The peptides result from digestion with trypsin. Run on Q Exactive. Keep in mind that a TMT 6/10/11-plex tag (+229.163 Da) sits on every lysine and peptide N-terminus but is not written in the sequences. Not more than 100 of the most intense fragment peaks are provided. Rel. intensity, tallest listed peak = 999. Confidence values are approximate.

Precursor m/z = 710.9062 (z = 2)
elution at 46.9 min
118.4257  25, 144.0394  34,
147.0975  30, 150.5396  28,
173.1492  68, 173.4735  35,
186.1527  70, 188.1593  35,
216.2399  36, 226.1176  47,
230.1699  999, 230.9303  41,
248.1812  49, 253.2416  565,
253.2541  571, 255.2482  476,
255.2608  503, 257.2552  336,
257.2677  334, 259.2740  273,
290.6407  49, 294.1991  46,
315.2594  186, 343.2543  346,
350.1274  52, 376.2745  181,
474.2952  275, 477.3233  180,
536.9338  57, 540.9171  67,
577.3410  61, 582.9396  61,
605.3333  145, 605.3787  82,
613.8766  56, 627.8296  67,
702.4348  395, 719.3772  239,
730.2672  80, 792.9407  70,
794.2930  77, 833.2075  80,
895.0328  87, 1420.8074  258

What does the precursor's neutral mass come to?
In daltons, 1419.798, from (m/z − 1.00728) × 2.

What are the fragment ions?
376.2745 y1
477.3233 y2
605.3787 y3
702.4348 y4
343.2543 b1
474.2952 b2
605.3333 b3
719.3772 b4
315.2594 a1
577.3410 a3
1420.8074 precursor
230.1699 cleaved tag

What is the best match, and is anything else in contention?
LMMNPQTK (almost certain)

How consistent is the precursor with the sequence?
m/z calculated: 710.9065. Resulting error: -0.4 ppm.

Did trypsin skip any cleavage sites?
None.

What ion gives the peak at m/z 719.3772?
m/z: 719.3772 | Ion: b4 | Description: the first 4 residues (LMMN), charge 1+

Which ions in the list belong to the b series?
b1, b2, b3 and b4.